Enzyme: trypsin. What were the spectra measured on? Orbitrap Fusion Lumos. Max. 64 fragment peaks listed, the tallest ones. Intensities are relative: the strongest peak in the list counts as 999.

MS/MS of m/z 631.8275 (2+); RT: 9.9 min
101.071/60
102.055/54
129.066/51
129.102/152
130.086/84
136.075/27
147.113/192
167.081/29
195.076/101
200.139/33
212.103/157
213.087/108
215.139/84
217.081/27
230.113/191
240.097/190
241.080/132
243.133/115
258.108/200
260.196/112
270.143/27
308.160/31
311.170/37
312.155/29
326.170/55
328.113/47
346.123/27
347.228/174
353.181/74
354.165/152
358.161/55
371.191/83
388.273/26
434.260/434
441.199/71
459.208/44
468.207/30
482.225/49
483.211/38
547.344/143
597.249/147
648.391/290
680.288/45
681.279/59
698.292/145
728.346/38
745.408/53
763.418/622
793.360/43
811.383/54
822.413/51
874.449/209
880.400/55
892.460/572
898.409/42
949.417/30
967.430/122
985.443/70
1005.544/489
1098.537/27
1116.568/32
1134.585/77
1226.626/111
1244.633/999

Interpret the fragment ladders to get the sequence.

With a charge of 2+, the precursor at m/z 631.8275 amounts to 1261.640 Da as a neutral molecule.

We read the y series from the C-terminus, starting from water plus a proton (19.018):
y1 147.113: +128.095 = K
y2 260.196: +113.083 = L/I
y3 347.228: +87.032 = S
y4 434.260: +87.032 = S
y5 547.344: +113.084 = L/I
y6 648.391: +101.047 = T
y7 763.418: +115.027 = D
y8 892.460: +129.042 = E
y9 1005.544: +113.084 = L/I
y10 1134.585: +129.041 = E
What is left from the last y ion to MH+: 128.06 = Q

b ions in order from the N-terminus, measured from a proton (1.007):
b2 258.108: +257.101 = possibly A + W, or C(+57.02) + P, or E + Q (order not shown)
b3 371.191: +113.083 = L/I

This spectrum was matched to QELEDTISSLK, which has a computed mass of 1261.640 Da. The masses do not tell L from I, so that choice is not read from the ladders.

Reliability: 99%
Labelled peaks: {"a1": 101.071, "imm. E": 102.055, "y1-H2O": 129.102, "y1-NH3": 130.086, "y1": 147.113, "int TI": 215.139, "int DT": 217.081, "a2": 230.113, "b2-H2O": 240.097, "b2-NH3": 241.080, "int EL": 243.133, "b2": 258.108, "y2": 260.196, "int EDT-H2O": 328.113, "int EDT": 346.123, "y3": 347.228, "b3-H2O": 353.181, "b3-NH3": 354.165, "int LED": 358.161, "b3": 371.191, "y4": 434.260, "int LEDT": 459.208, "b4-H2O": 482.225, "b4-NH3": 483.211, "y5": 547.344, "b5-H2O": 597.249, "y6": 648.391, "b6-H2O": 698.292, "y7-H2O": 745.408, "y7": 763.418, "b7-H2O": 811.383, "y8-H2O": 874.449, "y8": 892.460, "b8-H2O": 898.409, "b9-H2O": 985.443, "y9": 1005.544, "b10-H2O": 1098.537, "y10-H2O": 1116.568, "y10": 1134.585}